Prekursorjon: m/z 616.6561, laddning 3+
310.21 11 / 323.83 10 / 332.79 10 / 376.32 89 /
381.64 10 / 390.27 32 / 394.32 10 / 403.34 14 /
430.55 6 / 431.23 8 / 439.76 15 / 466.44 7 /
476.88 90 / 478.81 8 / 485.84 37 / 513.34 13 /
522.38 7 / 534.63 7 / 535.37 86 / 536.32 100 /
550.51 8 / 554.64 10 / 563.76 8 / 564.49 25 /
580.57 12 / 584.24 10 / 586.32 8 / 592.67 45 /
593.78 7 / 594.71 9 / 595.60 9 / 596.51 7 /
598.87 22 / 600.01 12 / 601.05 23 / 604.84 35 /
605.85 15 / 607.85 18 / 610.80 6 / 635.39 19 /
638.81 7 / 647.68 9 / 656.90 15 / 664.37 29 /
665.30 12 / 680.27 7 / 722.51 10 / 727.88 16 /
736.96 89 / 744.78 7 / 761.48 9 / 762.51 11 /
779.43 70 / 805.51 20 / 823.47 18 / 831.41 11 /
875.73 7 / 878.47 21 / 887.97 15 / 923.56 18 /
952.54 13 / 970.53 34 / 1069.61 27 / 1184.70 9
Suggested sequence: HAELIASTFVDQC(+57.02)K(+229.16) (99%)
Molecular formula: C78[13C]4H131N20[15N]O25S
Monoisotopic mass: 1846.9450 Da
Bond coverage: 8 of 13
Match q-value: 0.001
Organism: Homo sapiens
Measured neutral mass: 1846.946 Da
Residues whose order the peaks leave open: H1-A6
Fragment ions: 310.21: a3, 332.79: y3++, 376.32: y1, 390.27: y4++, 403.34: b8-H2O++, 439.76: y5++, 476.88: b9-H2O++, 485.84: b9++, 513.34: y6++, 535.37: b10++, 536.32: y2, 563.76: y7++, 592.67: b11++, 610.80: prec-H2O+++, 635.39: b6, 656.90: b12++, 664.37: y3, 665.30: y3 iso1, 722.51: b7, 727.88: b13-H2O++, 736.96: b13++, 779.43: y4, 823.47: b8, 878.47: y5, 952.54: b9-H2O, 970.53: b9, 1069.61: b10, 1184.70: b11

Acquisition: Origin (species): Homo sapiens. Recorded for this sample: run type: fraction series; strain: Jurkat; material: cells; health: T-cell acute lymphoblastic leukemia cell line; time: 4 hours; tmt channels: vehicle (DMSO) x3, ALV1 1 µM, ALV2 1 µM; fraction: 22. The protein sample was treated with trypsin for digestion. Setup: Orbitrap Fusion Lumos, CID. MS2 resolution: low (0.5 m/z tolerance).